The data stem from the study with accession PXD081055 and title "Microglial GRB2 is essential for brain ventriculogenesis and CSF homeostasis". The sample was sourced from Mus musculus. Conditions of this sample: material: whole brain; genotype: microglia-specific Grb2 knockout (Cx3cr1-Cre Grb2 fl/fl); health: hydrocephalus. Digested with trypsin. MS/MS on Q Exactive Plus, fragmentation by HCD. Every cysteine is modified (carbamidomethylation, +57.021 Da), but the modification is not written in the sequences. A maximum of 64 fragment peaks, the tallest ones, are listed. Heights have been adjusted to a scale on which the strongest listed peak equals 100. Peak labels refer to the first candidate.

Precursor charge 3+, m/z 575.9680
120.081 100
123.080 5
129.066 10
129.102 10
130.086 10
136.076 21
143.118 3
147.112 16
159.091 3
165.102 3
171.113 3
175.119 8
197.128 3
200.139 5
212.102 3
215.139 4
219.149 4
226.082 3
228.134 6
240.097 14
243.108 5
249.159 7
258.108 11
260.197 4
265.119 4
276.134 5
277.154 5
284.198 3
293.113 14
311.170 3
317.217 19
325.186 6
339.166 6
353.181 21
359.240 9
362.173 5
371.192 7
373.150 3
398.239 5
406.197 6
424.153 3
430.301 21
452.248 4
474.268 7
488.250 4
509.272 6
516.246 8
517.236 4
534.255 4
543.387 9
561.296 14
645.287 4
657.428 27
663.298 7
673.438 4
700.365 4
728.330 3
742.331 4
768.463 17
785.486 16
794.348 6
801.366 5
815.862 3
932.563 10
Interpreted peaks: 147.11 y1 +K; 260.20 y2 +I; 317.22 y3 +G; 430.30 y4 +L; 543.39 y5 +I; 657.43 y6 +N; 785.49 y7 +Q; 932.56 y8 +F; 258.11 b2 +EQ; 371.19 b3 +L; 534.26 b4 +Y; 663.30 b5 +E; 129.10 y1-H2O; 130.09 y1-NH3; 768.46 y7-NH3; 240.10 b2-H2O; 353.18 b3-H2O; 516.25 b4-H2O; 645.29 b5-H2O; 143.12 int(LG-CO); 171.11 int(LG); 200.14 int(NI-CO); 228.13 int(NI); 243.11 int(QN); 249.16 int(LY-CO); 265.12 int(YE-CO); 276.13 int(FQ); 277.15 int(LY); 284.20 int(ILG); 293.11 int(YE); 398.24 int(NILG); 406.20 int(LYE); 424.15 int(YEM); 120.08 Imm-F; 136.08 Imm-Y
Best candidate: EQLYEMFQNILGIK
Match probability: 0.99
Close rivals: nothing close
Formula: C79H124N18O23S
Calculated monoisotopic mass: 1724.8807 Da
Matched intensity: 75%
Backbone bonds with an ion: 12 of 13
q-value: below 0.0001
From protein: Calcium-dependent secretion activator 1 (Cadps, Q80TJ1)
Position in protein: 269-282
Residues whose order the peaks leave open: E1-Q2